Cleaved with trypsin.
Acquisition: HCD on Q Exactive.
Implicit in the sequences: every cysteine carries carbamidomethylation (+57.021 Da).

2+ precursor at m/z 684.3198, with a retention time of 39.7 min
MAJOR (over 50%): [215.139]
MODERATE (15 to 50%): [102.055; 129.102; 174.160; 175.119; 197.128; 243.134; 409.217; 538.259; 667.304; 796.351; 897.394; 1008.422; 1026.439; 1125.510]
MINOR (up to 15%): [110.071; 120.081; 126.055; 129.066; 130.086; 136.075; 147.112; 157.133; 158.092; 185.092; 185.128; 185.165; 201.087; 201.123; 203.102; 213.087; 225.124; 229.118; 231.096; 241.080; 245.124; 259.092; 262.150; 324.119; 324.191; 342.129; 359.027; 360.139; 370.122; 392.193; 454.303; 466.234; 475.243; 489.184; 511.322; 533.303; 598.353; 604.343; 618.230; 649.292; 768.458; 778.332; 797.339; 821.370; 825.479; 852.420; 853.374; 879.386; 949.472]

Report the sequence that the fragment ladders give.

Converting the precursor at m/z 684.3198 (2+) to neutral mass gives 1366.625 Da.

Start at 19.018 (water plus a proton) and follow the y series from the C-terminus:
y1 175.119: +156.101 = R
y2 262.150: +87.031 = S
y3 409.217: +147.067 = F
y4 538.259: +129.042 = E
y5 667.304: +129.045 = E
y6 796.351: +129.047 = E
y7 897.394: +101.043 = T
y8 1026.439: +129.045 = E
y9 1125.510: +99.071 = V
Subtracting the last y ion from MH+: 242.12 = possibly E + L/I, or K + N (order not shown)

That gives [gap 242.12]VETEEEFSR; these steps do not settle the rest.

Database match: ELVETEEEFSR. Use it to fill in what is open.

EL weighs 242.127, for the gap of 242.12.
Its calculated mass is 1366.625 Da, and the precursor gives 1366.625.

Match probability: 99%
Identified fragments:
ion	m/z
y1 +R	175.119
y2 +S	262.150
y3 +F	409.217
y4 +E	538.259
y5 +E	667.304
y6 +E	796.351
y7 +T	897.394
y8 +E	1026.439
y9 +V	1125.510
b2 +EL	243.134
y1-NH3	158.092
y2-NH3	245.124
y3-NH3	392.193
y5-H2O	649.292
y6-H2O	778.332
y7-H2O	879.386
y8-H2O	1008.422
b2-H2O	225.124
b3-H2O	324.191
a1	102.055
a2	215.139
internal-VE-CO	201.123
internal-ET-CO	203.102
internal-ET-H2O	213.087
internal-VE	229.118
internal-ET	231.096
internal-EE-H2O	241.080
internal-EE	259.092
internal-ETE-H2O	342.129
internal-ETE	360.139
internal-ETEE	489.184
Imm-F	120.081
Likely co-fragmented peptide: LAEETGGLSGPPLK (2+, m/z 684.87): y1 147.112, b2 185.128, y4 454.303, y5 511.322, y6 598.353, y8 768.458, y9 825.479